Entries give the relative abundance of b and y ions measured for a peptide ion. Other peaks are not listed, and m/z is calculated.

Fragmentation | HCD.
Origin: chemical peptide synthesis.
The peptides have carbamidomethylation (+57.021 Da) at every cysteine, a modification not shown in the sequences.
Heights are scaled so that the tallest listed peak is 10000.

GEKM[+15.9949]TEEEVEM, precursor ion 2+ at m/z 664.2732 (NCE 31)
1. 150.058 <10000> [y1]
2. 950.377 <9302> [b8]
3. 1049.446 <5347> [b9]
4. 279.101 <4651> [y2]
5. 475.692 <4187> [b8(2+)]
6. 821.335 <2559> [b7]
7. 692.292 <2094> [b6]
8. 462.202 <1628> [b4]
9. 1178.488 <1628> [b10]
10. 187.071 <1395> [b2]
11. 411.171 <1163> [b7(2+)]
12. 525.226 <1163> [b9(2+)]
13. 563.249 <1163> [b5]
14. 315.166 <930> [b3]
15. 378.169 <930> [y3]
16. 507.212 <698> [y4]

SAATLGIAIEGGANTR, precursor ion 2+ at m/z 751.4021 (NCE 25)
1. 888.453 <10000> [y9]
2. 1058.559 <9302> [y11]
3. 817.416 <5400> [y8]
4. 704.332 <4800> [y7]
5. 575.290 <4099> [y6]
6. 1001.537 <2500> [y10]
7. 1171.643 <1899> [y12]
8. 331.161 <1700> [b4]
9. 685.388 <1700> [b8]
10. 501.267 <1600> [b6]
11. 614.351 <1600> [b7]
12. 444.245 <1200> [b5]
13. 518.268 <1100> [y5]
14. 230.114 <700> [b3]
15. 390.210 <500> [y3]
16. 798.472 <500> [b9]
17. 159.076 <400> [b2]
18. 461.247 <400> [y4]
19. 927.515 <400> [b10]
20. 1272.691 <400> [y13]
21. 276.167 <300> [y2]
22. 636.849 <300> [y13(2+)]
23. 175.119 <200> [y1]
24. 672.367 <200> [y14(2+)]
25. 984.536 <200> [b11]
26. 1041.557 <200> [b12]
27. 1112.595 <100> [b13]

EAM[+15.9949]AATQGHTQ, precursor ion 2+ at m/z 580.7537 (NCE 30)
1. 671.311 <10000> [y6]
2. 742.348 <6665> [y7]
3. 813.385 <6499> [y8]
4. 442.204 <3501> [y4]
5. 348.122 <2500> [b3]
6. 570.263 <2500> [y5]
7. 480.714 <2167> [y9(2+)]
8. 147.076 <1666> [y1]
9. 248.124 <1333> [y2]
10. 385.183 <1333> [y3]
11. 201.087 <1166> [b2]
12. 419.159 <833> [b4]
13. 490.197 <833> [b5]
14. 960.420 <833> [y9]
15. 516.232 <333> [y10(2+)]

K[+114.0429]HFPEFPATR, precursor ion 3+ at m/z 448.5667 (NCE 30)
1. 444.257 <10000> [y4]
2. 222.632 <3999> [y4(2+)]
3. 753.368 <2100> [b5]
4. 347.204 <2000> [y3]
5. 527.273 <1500> [b3]
6. 591.325 <1500> [y5]
7. 817.420 <1400> [y7]
8. 380.204 <900> [b2]
9. 175.119 <800> [y1]
10. 276.167 <500> [y2]
11. 409.214 <500> [y7(2+)]
12. 900.436 <500> [b6]
13. 964.489 <500> [y8]
14. 296.166 <400> [y5(2+)]
15. 377.188 <400> [b5(2+)]
16. 551.277 <300> [y9(2+)]
17. 720.367 <300> [y6]
18. 264.140 <100> [b3(2+)]
19. 312.666 <100> [b4(2+)]
20. 450.722 <100> [b6(2+)]

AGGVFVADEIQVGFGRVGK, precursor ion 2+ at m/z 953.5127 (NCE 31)
1. 720.415 <10000> [y7]
2. 1375.733 <8101> [y13]
3. 432.224 <6499> [b5]
4. 947.542 <6401> [y9]
5. 1304.696 <5098> [y12]
6. 285.156 <5000> [b4]
7. 819.484 <4700> [y8]
8. 1189.669 <3601> [y11]
9. 1060.626 <3101> [y10]
10. 811.438 <2700> [y15(2+)]
11. 531.293 <2600> [b6]
12. 1474.801 <2600> [y14]
13. 516.325 <2400> [y5]
14. 186.087 <1600> [b3]
15. 602.330 <1600> [b7]
16. 846.399 <1400> [b9]
17. 147.113 <800> [y1]
18. 663.394 <800> [y6]
19. 737.904 <800> [y14(2+)]
20. 1621.870 <800> [y15]
21. 204.134 <700> [y2]
22. 303.203 <500> [y3]
23. 717.357 <500> [b8]

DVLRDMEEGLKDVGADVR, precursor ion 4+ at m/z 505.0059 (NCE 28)
1. 601.640 <10000> [y16(3+)]
2. 274.187 <6899> [y2]
3. 515.288 <2200> [y10(2+)]
4. 517.273 <2200> [y5]
5. 731.368 <2100> [y7]
6. 215.103 <1899> [b2]
7. 579.809 <1899> [y11(2+)]
8. 389.214 <1500> [y3]
9. 701.338 <1200> [b12(2+)]
10. 430.235 <1100> [y8(2+)]
11. 730.355 <1100> [b6]
12. 599.315 <900> [b5]
13. 644.331 <900> [y12(2+)]
14. 859.398 <900> [b7]
15. 563.946 <800> [y15(3+)]
16. 616.341 <800> [y6]
17. 175.119 <400> [y1]
18. 460.251 <400> [y4]
19. 643.824 <400> [b11(2+)]
20. 779.383 <400> [b14(2+)]
21. 1158.546 <200> [b10]

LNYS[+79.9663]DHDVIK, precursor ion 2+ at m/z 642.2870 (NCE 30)
1. 228.134 <10000> [b2]
2. 147.113 <8198> [y1]
3. 611.351 <3799> [y5]
4. 260.197 <3301> [y2]
5. 893.376 <3000> [y7]
6. 585.745 <2800> [y9(2+)]
7. 726.378 <2000> [y6]
8. 359.265 <1801> [y3]
9. 1056.440 <1400> [y8]
10. 1137.461 <1400> [b9]
11. 1024.377 <1300> [b8]
12. 474.292 <1100> [y4]

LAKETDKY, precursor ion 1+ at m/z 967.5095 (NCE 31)
1. 658.341 <10000> [b6]
2. 442.266 <8901> [b4]
3. 786.436 <8901> [b7]
4. 783.388 <4800> [y6]
5. 526.251 <4500> [y4]
6. 543.314 <3799> [b5]
7. 655.293 <3701> [y5]
8. 313.223 <2000> [b3]
9. 425.203 <1500> [y3]
10. 310.176 <1300> [y2]

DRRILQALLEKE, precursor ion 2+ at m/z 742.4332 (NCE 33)
1. 668.907 <10000> [b11(2+)]
2. 684.920 <7798> [y11(2+)]
3. 604.859 <4900> [b10(2+)]
4. 276.155 <2800> [y2]
5. 483.796 <2000> [b8(2+)]
6. 540.338 <1899> [b9(2+)]
7. 427.254 <1000> [b7(2+)]
8. 405.198 <700> [y3]
9. 148.060 <500> [y1]
10. 518.282 <500> [y4]
11. 428.236 <300> [b3]
12. 631.366 <300> [y5]
13. 702.403 <300> [y6]
14. 966.584 <300> [b8]
15. 1208.711 <300> [b10]
16. 272.135 <200> [b2]
17. 391.735 <200> [b6(2+)]
18. 782.463 <200> [b6]
19. 853.500 <200> [b7]
20. 1079.668 <200> [b9]
21. 1212.731 <200> [y10]
22. 654.405 <100> [b5]

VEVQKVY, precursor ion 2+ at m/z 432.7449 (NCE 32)
1. 229.118 <10000> [b2]
2. 409.245 <5098> [y3]
3. 584.340 <3501> [b5]
4. 182.081 <2900> [y1]
5. 636.372 <1899> [y5]
6. 765.414 <1700> [y6]
7. 537.303 <1300> [y4]
8. 683.409 <700> [b6]
9. 281.150 <600> [y2]
10. 328.187 <600> [b3]
11. 456.245 <400> [b4]
12. 318.689 <200> [y5(2+)]

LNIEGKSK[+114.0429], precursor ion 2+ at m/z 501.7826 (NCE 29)
1. 228.134 <10000> [b2]
2. 662.347 <7002> [y5]
3. 775.431 <6602> [y6]
4. 533.304 <6499> [y4]
5. 348.188 <1899> [y2]
6. 889.474 <1500> [y7]
7. 476.283 <1300> [y3]
8. 341.218 <900> [b3]
9. 388.219 <700> [y6(2+)]
10. 261.156 <500> [y1]
11. 445.241 <300> [y7(2+)]
12. 470.261 <200> [b4]

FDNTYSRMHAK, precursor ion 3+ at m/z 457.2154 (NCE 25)
1. 611.785 <10000> [y10(2+)]
2. 554.272 <6802> [y9(2+)]
3. 263.103 <1200> [b2]
4. 497.250 <1100> [y8(2+)]
5. 446.727 <500> [y7(2+)]
6. 218.150 <400> [y2]
7. 147.113 <300> [y1]
8. 365.195 <200> [y6(2+)]
9. 576.748 <200> [b9(2+)]
10. 729.382 <200> [y6]
11. 892.446 <200> [y7]

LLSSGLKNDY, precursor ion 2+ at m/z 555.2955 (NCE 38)
1. 539.246 <10000> [y4]
2. 227.175 <9302> [b2]
3. 883.416 <7900> [y8]
4. 182.081 <3000> [y1]
5. 709.352 <2700> [y6]
6. 796.384 <2500> [y7]
7. 652.330 <1801> [y5]
8. 297.108 <1400> [y2]
9. 996.500 <1400> [y9]
10. 411.151 <1200> [y3]
11. 314.207 <1100> [b3]
12. 458.261 <700> [b5]
13. 928.510 <700> [b9]

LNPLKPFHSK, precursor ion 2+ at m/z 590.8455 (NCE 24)
1. 477.282 <10000> [y8(2+)]
2. 953.557 <3601> [y8]
3. 615.325 <1801> [y5]
4. 228.134 <1600> [b2]
5. 534.303 <1100> [y9(2+)]
6. 743.420 <900> [y6]
7. 234.145 <600> [y2]
8. 947.546 <500> [b8]
9. 147.113 <300> [y1]
10. 325.187 <300> [b3]
11. 438.271 <300> [b4]
12. 517.793 <200> [b9(2+)]
13. 856.504 <200> [y7]